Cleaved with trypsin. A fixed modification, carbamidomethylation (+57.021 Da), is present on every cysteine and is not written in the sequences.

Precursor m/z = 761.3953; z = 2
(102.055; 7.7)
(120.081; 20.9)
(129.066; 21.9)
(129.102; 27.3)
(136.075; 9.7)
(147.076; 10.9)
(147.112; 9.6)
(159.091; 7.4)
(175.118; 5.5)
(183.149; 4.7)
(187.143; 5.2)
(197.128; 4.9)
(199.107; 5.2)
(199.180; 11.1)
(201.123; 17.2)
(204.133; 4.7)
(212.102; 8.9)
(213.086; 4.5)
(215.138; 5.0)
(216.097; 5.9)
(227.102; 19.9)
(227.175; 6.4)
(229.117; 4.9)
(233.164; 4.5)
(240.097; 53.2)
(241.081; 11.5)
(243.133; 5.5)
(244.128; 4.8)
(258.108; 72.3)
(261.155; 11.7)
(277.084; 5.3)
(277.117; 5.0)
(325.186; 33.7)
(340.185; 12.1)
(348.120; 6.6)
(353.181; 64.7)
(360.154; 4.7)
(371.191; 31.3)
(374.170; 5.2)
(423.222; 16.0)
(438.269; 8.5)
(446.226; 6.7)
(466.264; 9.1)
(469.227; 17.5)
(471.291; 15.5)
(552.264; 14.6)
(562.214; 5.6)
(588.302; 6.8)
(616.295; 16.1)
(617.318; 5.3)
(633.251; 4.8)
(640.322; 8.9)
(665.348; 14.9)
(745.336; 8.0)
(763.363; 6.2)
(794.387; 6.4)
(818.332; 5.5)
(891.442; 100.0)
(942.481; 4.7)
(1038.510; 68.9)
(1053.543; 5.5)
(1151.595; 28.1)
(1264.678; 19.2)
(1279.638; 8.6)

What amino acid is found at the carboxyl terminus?
The residue is lysine (K).

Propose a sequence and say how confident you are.
EQIIFPEIEFEK
ID confidence: firm
Next best: none found

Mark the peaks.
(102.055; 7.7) [a1]
(120.081; 20.9) [imm F]
(129.066; 21.9) [?]
(129.102; 27.3) [y1-H2O]
(136.075; 9.7) [?]
(147.076; 10.9) [?]
(147.112; 9.6) [y1]
(159.091; 7.4) [?]
(175.118; 5.5) [?]
(183.149; 4.7) [?]
(187.143; 5.2) [?]
(197.128; 4.9) [?]
(199.107; 5.2) [internal PE-CO]
(199.180; 11.1) [internal II-CO]
(201.123; 17.2) [?]
(204.133; 4.7) [?]
(212.102; 8.9) [?]
(213.086; 4.5) [?]
(215.138; 5.0) [internal EI-CO]
(216.097; 5.9) [?]
(227.102; 19.9) [internal PE]
(227.175; 6.4) [internal II]
(229.117; 4.9) [?]
(233.164; 4.5) [?]
(240.097; 53.2) [b2-H2O]
(241.081; 11.5) [b2-NH3]
(243.133; 5.5) [internal EI]
(244.128; 4.8) [?]
(258.108; 72.3) [b2]
(261.155; 11.7) [?]
(277.084; 5.3) [?]
(277.117; 5.0) [internal EF]
(325.186; 33.7) [?]
(340.185; 12.1) [internal PEI]
(348.120; 6.6) [?]
(353.181; 64.7) [b3-H2O]
(360.154; 4.7) [?]
(371.191; 31.3) [b3]
(374.170; 5.2) [internal FPE]
(423.222; 16.0) [y3]
(438.269; 8.5) [?]
(446.226; 6.7) [y7 2+]
(466.264; 9.1) [b4-H2O]
(469.227; 17.5) [internal PEIE]
(471.291; 15.5) [internal IIFP]
(552.264; 14.6) [y4]
(562.214; 5.6) [?]
(588.302; 6.8) [?]
(616.295; 16.1) [internal PEIEF]
(617.318; 5.3) [?]
(633.251; 4.8) [?]
(640.322; 8.9) [?]
(665.348; 14.9) [y5]
(745.336; 8.0) [internal PEIEFE]
(763.363; 6.2) [?]
(794.387; 6.4) [y6]
(818.332; 5.5) [?]
(891.442; 100.0) [y7]
(942.481; 4.7) [?]
(1038.510; 68.9) [y8]
(1053.543; 5.5) [?]
(1151.595; 28.1) [y9]
(1264.678; 19.2) [y10]
(1279.638; 8.6) [?]

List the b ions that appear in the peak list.
b2 and b3.

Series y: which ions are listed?
y1, y3, y4, y5, y6, y7, y8, y9 and y10.

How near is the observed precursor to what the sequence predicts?
The calculated m/z equals 761.3954; accordingly, the error equals -0.1 ppm.

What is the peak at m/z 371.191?
m/z 371.191 is assigned as b3, that is, the first 3 residues (EQI), charge 1+.